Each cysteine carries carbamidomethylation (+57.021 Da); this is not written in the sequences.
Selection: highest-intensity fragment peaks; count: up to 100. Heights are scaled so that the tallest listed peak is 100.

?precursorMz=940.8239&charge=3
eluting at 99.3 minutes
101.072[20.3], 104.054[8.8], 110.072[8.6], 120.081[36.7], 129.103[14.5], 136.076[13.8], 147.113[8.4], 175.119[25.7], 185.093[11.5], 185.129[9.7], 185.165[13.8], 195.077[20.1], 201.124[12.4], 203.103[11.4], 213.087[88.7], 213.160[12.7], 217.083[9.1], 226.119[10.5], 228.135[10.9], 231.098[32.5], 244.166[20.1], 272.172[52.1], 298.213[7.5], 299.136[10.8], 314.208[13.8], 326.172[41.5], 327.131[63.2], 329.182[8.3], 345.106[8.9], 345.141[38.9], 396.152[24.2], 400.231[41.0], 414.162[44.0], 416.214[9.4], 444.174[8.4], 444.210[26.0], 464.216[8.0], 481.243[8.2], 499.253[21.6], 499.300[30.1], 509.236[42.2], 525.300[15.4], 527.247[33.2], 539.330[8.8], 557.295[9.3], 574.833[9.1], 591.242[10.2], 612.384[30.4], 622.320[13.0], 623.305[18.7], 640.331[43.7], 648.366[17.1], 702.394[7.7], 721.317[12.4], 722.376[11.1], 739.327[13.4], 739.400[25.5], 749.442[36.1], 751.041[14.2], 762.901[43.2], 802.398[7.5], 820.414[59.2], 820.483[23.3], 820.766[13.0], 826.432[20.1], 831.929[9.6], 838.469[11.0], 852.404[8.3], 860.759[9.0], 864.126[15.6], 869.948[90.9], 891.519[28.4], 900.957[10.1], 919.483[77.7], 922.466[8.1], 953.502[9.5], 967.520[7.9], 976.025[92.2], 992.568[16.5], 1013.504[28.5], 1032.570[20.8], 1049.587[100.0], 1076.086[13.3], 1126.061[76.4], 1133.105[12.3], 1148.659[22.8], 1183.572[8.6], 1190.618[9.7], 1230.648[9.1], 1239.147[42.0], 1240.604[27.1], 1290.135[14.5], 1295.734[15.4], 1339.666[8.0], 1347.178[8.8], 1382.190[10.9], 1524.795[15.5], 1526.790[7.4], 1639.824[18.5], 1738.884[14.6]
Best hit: ETLPDNSILVVDGGDFVGTAAHLVQPR
Probability correct: 99%
Not ruled out: none found
Modifications: none
Precursor error: +1.6 ppm
Backbone bonds with an ion: 23 of 26
Species: Homo sapiens
Neutral mass: 2819.450 Da
Order not fixed by the main ion series: E1-T2, G13-D15
Assigned peaks:
101.072 → imm(Q)
110.072 → imm(H)
120.081 → imm(F)
175.119 → y(1)
185.165 → internal-LV-CO
201.124 → internal-SI
203.103 → a(2)
213.087 → b(2)-H2O
213.160 → internal-LV
226.119 → internal-QP
228.135 → internal-VQ
231.098 → b(2)
272.172 → y(2)
314.208 → internal-SIL
326.172 → b(3)-H2O
327.131 → internal-PDN
329.182 → internal-VGTA
345.106 → internal-DGGD
400.231 → y(3)
414.162 → internal-PDNS
499.300 → y(4)
525.300 → y(10)++
527.247 → internal-PDNSI
574.833 → y(11)++
612.384 → y(5)
640.331 → internal-PDNSIL
648.366 → y(12)++
739.327 → b(7)-H2O
749.442 → y(6)
762.901 → y(15)++
820.414 → y(16)++
820.483 → y(7)
826.432 → y(24)+++
852.404 → b(8)-H2O
864.126 → y(25)+++
869.948 → y(17)++
891.519 → y(8)
919.483 → y(18)++
967.520 → y(19)-NH3++
976.025 → y(19)++
992.568 → y(9)
1032.570 → y(20)++
1049.587 → y(10)
1076.086 → y(21)++
1133.105 → y(22)++
1148.659 → y(11)
1190.618 → y(23)++
1239.147 → y(24)++
1295.734 → y(12)
1524.795 → y(15)
1639.824 → y(16)
1738.884 → y(17)

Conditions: Taxonomy: Homo sapiens. Sample details: material: kidney tissue; method: LC-MS/MS, Q Exactive HF. The fragmentation method was HCD.